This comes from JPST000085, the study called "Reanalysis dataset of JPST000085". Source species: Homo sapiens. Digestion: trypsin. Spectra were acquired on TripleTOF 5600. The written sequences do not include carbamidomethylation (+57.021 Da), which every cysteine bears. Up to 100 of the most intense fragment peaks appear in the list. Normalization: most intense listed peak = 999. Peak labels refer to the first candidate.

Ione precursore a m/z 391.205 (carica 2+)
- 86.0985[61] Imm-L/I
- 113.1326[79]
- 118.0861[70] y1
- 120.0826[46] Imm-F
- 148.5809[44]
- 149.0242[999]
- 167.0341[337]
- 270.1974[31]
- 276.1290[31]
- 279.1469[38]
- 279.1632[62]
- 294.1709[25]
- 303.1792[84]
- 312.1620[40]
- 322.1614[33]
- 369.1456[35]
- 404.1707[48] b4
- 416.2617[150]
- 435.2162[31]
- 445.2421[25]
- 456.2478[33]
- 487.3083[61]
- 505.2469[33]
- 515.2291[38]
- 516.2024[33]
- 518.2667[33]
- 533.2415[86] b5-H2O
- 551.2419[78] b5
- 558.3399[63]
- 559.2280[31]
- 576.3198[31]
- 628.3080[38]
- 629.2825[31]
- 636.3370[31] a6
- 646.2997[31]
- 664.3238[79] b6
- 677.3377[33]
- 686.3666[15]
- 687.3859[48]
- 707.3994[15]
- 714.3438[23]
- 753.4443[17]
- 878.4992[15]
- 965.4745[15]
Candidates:
- QTSSFLV (0.85)
- other (0.15)
Elemental formula: C35H56N8O12
Intensity explained: 16%
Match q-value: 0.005
Source protein: Junctional adhesion molecule A (F11R, Q9Y624)
Residues: 293-299
Taxon: Homo sapiens
Neutral mass: 780.395 Da